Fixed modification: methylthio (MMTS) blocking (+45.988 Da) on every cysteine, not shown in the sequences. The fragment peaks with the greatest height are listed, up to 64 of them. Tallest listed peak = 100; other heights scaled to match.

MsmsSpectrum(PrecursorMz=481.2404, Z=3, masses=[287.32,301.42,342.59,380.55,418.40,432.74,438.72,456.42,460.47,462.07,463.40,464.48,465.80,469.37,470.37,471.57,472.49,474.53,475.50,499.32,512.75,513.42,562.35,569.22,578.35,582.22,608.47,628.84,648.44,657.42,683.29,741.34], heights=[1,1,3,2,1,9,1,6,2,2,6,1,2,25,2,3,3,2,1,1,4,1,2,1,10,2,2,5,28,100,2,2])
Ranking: {"GAGTMVLETGSHPGK": "99%"}
Modified residues: none
Explained intensity: 66%
Bond coverage: 5 of 14
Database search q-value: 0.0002
Species: Bemisia tabaci
Measured neutral mass: 1440.699 Da
Labelled peaks: y13^2 at 657.42, b14^2 or y13-H2O^2 at 648.44, y11^2 at 578.35, y9^2 at 463.40, y12^2 at 628.84, y10^2 at 512.75

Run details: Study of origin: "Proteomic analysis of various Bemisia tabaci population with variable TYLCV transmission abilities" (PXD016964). The biological material was derived from Bemisia tabaci. Whole-body proteomes of nine laboratory-reared whitefly populations from two cryptic species (MEAM1 and MED) differing in their ability to transmit Tomato yellow leaf curl virus were compared. The aim was to find insect and bacterial symbiont proteins associated with efficient virus transmission, with three biological and three technical replicates per population. Proteolysis was carried out with trypsin. The instrument was LTQ Orbitrap Velos. Fragment masses are of low resolution, good to about 0.5 m/z.